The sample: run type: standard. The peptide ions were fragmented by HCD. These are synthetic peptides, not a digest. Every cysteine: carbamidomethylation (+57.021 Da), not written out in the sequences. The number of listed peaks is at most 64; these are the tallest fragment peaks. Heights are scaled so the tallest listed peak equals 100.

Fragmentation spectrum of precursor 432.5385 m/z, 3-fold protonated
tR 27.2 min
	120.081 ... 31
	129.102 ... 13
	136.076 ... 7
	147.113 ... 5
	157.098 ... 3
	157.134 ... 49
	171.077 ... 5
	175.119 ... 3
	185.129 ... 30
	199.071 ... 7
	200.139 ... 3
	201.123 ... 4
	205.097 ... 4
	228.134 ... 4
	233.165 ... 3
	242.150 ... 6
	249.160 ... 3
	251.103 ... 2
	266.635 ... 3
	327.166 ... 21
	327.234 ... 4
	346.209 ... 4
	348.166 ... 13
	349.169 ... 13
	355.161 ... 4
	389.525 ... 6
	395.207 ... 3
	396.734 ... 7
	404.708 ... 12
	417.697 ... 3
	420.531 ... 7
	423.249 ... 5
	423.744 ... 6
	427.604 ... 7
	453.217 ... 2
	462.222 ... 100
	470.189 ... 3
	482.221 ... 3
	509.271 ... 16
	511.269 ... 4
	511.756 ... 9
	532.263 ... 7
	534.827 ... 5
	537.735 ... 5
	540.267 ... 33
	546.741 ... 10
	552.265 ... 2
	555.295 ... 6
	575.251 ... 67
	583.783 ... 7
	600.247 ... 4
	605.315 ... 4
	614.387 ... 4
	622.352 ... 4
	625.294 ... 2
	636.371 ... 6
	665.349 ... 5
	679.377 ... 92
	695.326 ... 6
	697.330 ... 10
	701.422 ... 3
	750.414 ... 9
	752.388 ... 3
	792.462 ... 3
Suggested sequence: ESGVDIYHYGR (confidence 99%)
Elemental formula: C57H82N16O19; Mass error: -0.4 ppm; Intensity explained: 31%; Bond coverage: 9 of 10; Stretches of unproven order: Y9-G10
Marked peaks: 136.076 (Imm-Y), 175.119 (y1), 199.071 (b2-H2O), 266.635 (y4^2), 348.166 (y5^2), 355.161 (b4-H2O), 389.525 (y10^3), 395.207 (y3), 404.708 (y6^2), 453.217 (y7-H2O^2), 462.222 (y7^2), 470.189 (b5-H2O), 511.756 (y8^2), 532.263 (y4), 540.267 (y9^2), 583.783 (y10^2), 695.326 (y5)